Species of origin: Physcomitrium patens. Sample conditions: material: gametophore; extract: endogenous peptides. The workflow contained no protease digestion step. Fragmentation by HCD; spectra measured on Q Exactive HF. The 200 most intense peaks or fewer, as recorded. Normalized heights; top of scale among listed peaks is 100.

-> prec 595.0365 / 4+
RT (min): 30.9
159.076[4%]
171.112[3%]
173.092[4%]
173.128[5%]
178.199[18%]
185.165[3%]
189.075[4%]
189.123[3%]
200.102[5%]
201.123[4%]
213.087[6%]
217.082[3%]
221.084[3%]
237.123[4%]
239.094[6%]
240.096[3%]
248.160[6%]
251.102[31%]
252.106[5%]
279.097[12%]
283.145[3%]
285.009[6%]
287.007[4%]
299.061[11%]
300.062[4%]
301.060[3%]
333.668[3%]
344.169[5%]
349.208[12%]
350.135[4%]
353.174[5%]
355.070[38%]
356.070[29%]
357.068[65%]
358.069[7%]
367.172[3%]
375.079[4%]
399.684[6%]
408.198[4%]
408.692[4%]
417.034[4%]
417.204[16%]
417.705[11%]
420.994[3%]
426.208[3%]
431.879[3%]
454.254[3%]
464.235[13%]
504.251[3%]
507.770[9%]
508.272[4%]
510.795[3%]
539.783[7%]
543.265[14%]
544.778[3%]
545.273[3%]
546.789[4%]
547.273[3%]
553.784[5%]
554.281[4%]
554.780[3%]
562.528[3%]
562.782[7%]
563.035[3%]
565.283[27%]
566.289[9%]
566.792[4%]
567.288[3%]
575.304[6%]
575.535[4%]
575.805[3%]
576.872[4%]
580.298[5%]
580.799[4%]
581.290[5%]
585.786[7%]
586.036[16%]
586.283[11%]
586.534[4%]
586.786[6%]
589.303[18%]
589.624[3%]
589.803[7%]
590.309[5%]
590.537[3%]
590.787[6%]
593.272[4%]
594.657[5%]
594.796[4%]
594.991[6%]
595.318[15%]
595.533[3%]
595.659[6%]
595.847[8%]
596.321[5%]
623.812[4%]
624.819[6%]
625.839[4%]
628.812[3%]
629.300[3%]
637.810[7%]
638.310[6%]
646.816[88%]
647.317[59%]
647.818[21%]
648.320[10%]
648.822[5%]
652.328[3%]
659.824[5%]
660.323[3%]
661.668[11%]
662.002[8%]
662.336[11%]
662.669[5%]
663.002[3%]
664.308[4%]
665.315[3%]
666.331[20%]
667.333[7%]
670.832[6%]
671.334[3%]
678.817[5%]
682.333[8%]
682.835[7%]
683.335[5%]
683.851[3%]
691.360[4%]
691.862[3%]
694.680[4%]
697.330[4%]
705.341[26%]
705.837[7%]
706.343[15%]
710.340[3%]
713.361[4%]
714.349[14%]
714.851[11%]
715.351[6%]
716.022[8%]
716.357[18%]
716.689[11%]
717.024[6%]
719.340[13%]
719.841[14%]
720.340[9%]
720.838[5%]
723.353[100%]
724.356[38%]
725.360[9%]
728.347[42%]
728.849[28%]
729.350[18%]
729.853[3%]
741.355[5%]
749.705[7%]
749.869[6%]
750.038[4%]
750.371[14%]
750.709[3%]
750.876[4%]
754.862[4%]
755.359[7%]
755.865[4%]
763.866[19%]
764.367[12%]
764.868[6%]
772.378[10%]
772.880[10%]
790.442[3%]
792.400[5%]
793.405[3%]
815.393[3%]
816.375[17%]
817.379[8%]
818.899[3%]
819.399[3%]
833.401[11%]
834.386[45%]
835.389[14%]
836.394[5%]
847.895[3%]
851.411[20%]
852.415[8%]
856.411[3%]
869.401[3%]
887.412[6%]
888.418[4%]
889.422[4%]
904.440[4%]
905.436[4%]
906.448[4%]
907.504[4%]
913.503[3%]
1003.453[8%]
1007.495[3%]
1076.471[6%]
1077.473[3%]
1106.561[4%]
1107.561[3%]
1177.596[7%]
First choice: DYGTRAKNTVADYAQGTTDTTK
Conf.: confident
Modified residues: none | Molecular formula: C99H157N29O39 | Precursor mass error: -1.0 ppm | Explained intensity: 57% | Backbone bonds with an ion: 17 of 21 | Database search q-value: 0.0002 | From protein: Uncharacterized protein (LOC112275912, A0A2K1IJ93) | Location: 394-415 | Stretches of unproven order: D1-Y2, G3-R5, T21-K22
Matched peaks:
159.076,GT internal
171.112,VA internal
173.128,TV-CO internal
200.102,AQ internal
201.123,TV internal
217.082,TD internal
248.160,y2
251.102,a2
252.106,a2 isotope
279.097,b2
283.145,y5++
333.668,y6++
349.208,y3
350.135,ADY internal
353.174,y7-H2O++
417.204,y8-H2O++
417.705,y8-H2O++ isotope
426.208,y8++
464.235,y4
504.251,b9++
543.265,y10++
544.778,b10-H2O++
545.273,b10-NH3++
547.273,y5-H2O
553.784,b10++
554.281,b10++ isotope
554.780,b10++ 2nd isotope
565.283,y5
566.289,y5 isotope
567.288,y5 2nd isotope
580.298,b11-H2O++
580.799,b11-H2O++ isotope
589.303,b11++
589.803,b11++ isotope
590.309,b11++ 2nd isotope
590.537,p-H2O++++
590.787,p-NH3++++
593.272,b5
637.810,b12-H2O++
638.310,b12-H2O++ isotope
646.816,b12++
647.317,b12++ isotope
647.818,b12++ 2nd isotope
648.320,b12++ 3rd isotope
664.308,b6
665.315,b6 isotope
666.331,y6
667.333,y6 isotope
705.341,y7-H2O
706.343,y7-H2O isotope
719.340,b13-H2O++
719.841,b13-H2O++ isotope
720.340,b13-H2O++ 2nd isotope
720.838,b13-H2O++ 3rd isotope
723.353,y7
724.356,y7 isotope
725.360,y7 2nd isotope
728.347,b13++
728.849,b13++ isotope
729.350,b13++ 2nd isotope
729.853,b13++ 3rd isotope
754.862,b14-H2O++
755.359,b14-NH3++
755.865,b14-NH3++ isotope
763.866,b14++
764.367,b14++ isotope
764.868,b14++ 2nd isotope
792.400,b7
793.405,b7 isotope
833.401,y8-H2O
834.386,y8-NH3
835.389,y8-NH3 isotope
836.394,y8-NH3 2nd isotope
847.895,b16-NH3++
851.411,y8
852.415,y8 isotope
856.411,b16++
889.422,b8-NH3
904.440,y9-H2O
905.436,y9-H2O isotope
906.448,b8
1007.495,b9
1106.561,b10
1107.561,b10 isotope
1177.596,b11